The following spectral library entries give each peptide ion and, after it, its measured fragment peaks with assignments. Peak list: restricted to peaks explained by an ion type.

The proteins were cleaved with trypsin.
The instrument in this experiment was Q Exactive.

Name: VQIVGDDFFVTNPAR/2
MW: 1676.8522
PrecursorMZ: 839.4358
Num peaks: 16
175.118 12 y1
185.164 13 int IV-CO
211.106 13 b2-NH3
213.158 17 int IV
228.133 100 b2
341.216 41 b3
343.208 5 y3
558.298 8 y5
657.363 4 y6
804.432 4 y7
951.499 17 y8
1066.525 14 y9
1181.553 15 y10
1238.574 70 y11
1337.641 42 y12
1450.727 25 y13
Match probability: 99%

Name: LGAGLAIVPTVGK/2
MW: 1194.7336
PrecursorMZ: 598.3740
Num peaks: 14
143.117 4 a2
147.112 14 y1
171.111 36 b2
197.127 8 int VP
201.122 4 int TV
204.132 8 y2
242.148 18 b3
271.174 22 a4
299.169 27 b4
483.289 11 b6
501.300 100 y5
600.366 26 y6
713.449 38 y7
784.486 74 y8
Match probability: 99%